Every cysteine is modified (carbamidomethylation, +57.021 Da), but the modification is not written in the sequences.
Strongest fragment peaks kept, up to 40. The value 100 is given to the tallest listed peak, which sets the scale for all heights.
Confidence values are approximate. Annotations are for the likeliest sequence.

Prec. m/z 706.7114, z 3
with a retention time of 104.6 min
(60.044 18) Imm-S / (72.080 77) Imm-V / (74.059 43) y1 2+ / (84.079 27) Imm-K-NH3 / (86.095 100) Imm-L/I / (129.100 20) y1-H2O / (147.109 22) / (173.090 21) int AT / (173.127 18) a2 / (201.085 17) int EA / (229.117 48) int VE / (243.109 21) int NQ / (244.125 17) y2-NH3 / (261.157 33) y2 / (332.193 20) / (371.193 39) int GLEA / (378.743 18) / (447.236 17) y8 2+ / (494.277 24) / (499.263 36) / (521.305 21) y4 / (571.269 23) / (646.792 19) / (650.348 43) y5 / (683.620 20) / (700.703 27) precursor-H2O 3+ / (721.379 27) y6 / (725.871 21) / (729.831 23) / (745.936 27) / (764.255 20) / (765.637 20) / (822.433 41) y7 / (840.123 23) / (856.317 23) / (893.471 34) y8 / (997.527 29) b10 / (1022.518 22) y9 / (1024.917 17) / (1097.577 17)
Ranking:
#1 LSNQLGLEAAVEATAEFLNK (0.90)
Modifications: none
Monoisotopic mass: 2117.1004 Da
Error: +5.6 ppm
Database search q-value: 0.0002
Protein match: pyruvate decarboxylase (L484_012030, W9QRW2)
Observed mass: 2117.112 Da

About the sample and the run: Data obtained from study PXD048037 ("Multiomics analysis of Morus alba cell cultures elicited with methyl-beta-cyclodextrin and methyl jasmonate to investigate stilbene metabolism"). The sample was prepared from Morus alba. Experimental condition: material: suspension culture cells; extract: total protein, phenol extraction, tryptic digest; treatment: control (unelicited); time: 24 h. Proteins were subjected to digestion with trypsin. Mass spectrometer 6550 iFunnel Q-TOF LC/MS, fragmentation CID.